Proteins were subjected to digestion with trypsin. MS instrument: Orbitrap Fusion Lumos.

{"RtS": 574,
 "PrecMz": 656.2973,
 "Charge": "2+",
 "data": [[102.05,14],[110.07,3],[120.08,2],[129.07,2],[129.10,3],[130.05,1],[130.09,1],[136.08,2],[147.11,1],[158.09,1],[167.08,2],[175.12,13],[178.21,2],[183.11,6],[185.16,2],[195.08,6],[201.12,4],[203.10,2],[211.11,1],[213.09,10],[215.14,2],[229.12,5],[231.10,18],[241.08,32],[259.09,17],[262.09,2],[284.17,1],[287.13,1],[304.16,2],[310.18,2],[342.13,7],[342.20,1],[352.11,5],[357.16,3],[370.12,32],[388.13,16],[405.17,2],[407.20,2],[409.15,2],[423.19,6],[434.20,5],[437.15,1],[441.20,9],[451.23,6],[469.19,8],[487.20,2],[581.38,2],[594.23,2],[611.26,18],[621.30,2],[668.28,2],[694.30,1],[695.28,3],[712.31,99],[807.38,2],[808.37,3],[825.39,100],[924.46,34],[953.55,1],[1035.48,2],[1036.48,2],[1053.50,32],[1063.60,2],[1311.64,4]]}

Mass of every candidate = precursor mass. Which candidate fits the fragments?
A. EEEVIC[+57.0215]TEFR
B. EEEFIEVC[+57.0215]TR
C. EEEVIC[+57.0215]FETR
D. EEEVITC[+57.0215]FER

D
Matched b and y fragment ions: 9 for A, 5 for B, 8 for C and 11 for D.

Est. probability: 99%
Ions assigned:
102.05 a1
120.08 immonium F
158.09 y1-NH3
175.12 y1
201.12 EV-CO internal
211.11 EV-H2O internal
215.14 IT internal
229.12 EV internal
231.10 a2
241.08 b2-H2O
259.09 b2
262.09 TC[+57.0215] internal
287.13 y2-NH3
304.16 y2
342.20 EVI internal
370.12 b3-H2O
388.13 b3
409.15 TC[+57.0215]F internal
434.20 y3-NH3
437.15 C[+57.0215]FE internal
451.23 y3
469.19 b4-H2O
487.20 b4
594.23 y4-NH3
611.26 y4
694.30 y5-H2O
695.28 y5-NH3
712.31 y5
807.38 y6-H2O
825.39 y6
924.46 y7
1035.48 y8-H2O
1036.48 y8-NH3
1053.50 y8